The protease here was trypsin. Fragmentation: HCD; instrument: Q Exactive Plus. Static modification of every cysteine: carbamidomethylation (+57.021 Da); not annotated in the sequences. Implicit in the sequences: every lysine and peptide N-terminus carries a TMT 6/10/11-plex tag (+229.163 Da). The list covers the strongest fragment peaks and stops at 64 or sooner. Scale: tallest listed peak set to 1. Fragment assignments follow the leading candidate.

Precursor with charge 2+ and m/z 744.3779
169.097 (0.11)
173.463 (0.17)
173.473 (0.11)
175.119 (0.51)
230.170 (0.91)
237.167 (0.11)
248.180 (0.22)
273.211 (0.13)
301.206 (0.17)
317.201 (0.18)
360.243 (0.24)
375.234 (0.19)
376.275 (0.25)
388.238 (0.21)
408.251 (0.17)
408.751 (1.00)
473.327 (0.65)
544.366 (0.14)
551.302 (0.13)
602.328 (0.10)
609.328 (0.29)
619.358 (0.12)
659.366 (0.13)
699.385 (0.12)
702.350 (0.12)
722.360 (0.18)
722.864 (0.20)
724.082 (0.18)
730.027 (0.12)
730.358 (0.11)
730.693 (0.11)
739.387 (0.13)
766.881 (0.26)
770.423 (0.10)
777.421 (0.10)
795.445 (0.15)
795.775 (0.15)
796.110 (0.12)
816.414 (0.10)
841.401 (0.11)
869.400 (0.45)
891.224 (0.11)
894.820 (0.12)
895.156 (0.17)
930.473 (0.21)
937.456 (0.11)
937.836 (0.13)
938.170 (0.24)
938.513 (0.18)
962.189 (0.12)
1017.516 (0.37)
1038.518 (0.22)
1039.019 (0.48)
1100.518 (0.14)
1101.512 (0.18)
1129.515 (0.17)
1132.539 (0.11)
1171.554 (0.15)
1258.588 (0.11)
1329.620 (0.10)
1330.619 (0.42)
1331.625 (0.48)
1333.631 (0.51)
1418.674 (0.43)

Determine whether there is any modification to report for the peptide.
No, there is none to report.

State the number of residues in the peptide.
11 amino acid residues.

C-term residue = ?
It is arginine (R).

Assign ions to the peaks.
y1 at 175.12, tag ion at 230.17, b1 at 317.20, a2 at 360.24, b2 at 388.24, b3 at 551.30, y5-NH3 at 602.33, y5 at 619.36, y7 at 777.42, a6 at 841.40, b6 at 869.40, y8 at 937.46, y9 at 1100.52, y9 M+1 at 1101.51, b8 at 1129.52, y10 at 1171.55

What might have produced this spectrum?
1. SAYCGTPYLAR	firm

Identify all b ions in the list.
b1, b2, b3, b6 and b8.

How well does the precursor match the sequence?
Since the calculated m/z is 744.3793, the error works out to -1.9 ppm.

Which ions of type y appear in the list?
y1, y5, y7, y8, y9 and y10.

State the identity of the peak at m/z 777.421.
m/z: 777.421 | Ion: y7 | Description: the last 7 residues (GTPYLAR), charge 1+